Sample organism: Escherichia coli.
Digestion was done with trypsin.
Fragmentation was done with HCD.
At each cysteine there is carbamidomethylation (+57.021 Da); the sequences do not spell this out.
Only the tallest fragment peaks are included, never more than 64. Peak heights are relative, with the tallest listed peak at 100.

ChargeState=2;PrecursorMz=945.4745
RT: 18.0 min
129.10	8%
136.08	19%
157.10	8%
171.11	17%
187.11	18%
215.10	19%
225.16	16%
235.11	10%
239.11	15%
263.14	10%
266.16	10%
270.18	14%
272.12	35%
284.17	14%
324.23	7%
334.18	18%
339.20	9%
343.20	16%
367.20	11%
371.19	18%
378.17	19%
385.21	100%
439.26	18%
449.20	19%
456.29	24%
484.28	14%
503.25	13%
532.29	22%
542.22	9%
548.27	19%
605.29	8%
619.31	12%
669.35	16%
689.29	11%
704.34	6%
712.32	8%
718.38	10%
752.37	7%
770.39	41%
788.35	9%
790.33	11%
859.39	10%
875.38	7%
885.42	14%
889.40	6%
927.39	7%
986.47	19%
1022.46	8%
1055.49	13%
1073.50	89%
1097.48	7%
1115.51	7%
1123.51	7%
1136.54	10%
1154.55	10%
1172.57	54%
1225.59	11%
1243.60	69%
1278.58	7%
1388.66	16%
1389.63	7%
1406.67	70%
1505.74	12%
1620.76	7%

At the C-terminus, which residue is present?
K, lysine.

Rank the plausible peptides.
* LGVDVYAVSTDTHFTHK (99%)

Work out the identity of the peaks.
y1-H2O: 129.10
immonium Y: 136.08
int. GV: 157.10
b2: 171.11
int. VS: 187.11
int. VD: 215.10
int. YA: 235.11
int. TH: 239.11
int. VY: 263.14
y2-H2O: 266.16
b3: 270.18
int. GVD: 272.12
y2: 284.17
int. VYA: 334.18
b4-H2O: 367.20
int. GVDV: 371.19
int. DVY: 378.17
b4: 385.21
int. DVYA: 449.20
b5: 484.28
y4: 532.29
y5: 669.35
b7: 718.38
y6: 770.39
y7: 885.42
y8: 986.47
y9-H2O: 1055.49
y9: 1073.50
y10-H2O: 1154.55
y10: 1172.57
y11-H2O: 1225.59
y11: 1243.60
y12-H2O: 1388.66
y12-NH3: 1389.63
y12: 1406.67
b14: 1505.74
y14: 1620.76

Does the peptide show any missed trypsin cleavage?
No, none.

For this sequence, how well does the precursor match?
We calculate m/z 945.4732, so the error is +1.3 ppm.

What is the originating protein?
Alkyl hydroperoxide reductase C (ahpC, P0AE10), residues 64 to 80.